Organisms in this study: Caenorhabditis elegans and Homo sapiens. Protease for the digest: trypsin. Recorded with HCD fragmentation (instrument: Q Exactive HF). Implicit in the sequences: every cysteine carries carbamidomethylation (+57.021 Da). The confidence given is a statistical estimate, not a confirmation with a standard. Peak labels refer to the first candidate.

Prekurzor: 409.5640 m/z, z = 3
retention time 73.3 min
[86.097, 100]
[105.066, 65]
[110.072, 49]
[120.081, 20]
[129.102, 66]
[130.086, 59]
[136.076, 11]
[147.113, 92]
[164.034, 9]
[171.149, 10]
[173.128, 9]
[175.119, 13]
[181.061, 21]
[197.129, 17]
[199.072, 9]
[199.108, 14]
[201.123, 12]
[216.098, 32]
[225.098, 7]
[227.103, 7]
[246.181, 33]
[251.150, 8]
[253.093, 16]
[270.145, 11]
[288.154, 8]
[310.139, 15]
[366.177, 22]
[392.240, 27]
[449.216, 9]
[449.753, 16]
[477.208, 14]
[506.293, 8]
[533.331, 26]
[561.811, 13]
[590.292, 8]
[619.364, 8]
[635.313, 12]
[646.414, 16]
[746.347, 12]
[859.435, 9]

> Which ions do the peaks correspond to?
mz,ion
86.10,imm. L/I
110.07,imm. H
129.10,y1-H2O+
130.09,y1-NH3+
147.11,y1+
173.13,LS-CO internal
199.07,b2-NH3+
201.12,LS internal
216.10,b2+
225.10,DH-CO internal
246.18,y2+
251.15,HL internal
253.09,DH internal
270.15,LSS-H2O internal
288.15,LSS internal
366.18,IDH internal
392.24,y7++
449.75,y8++
506.29,y9++
533.33,y5+
561.81,y10-NH3++
646.41,y6+

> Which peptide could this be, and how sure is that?
SQIDHLSSIVK, 99%

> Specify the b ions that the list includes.
b2.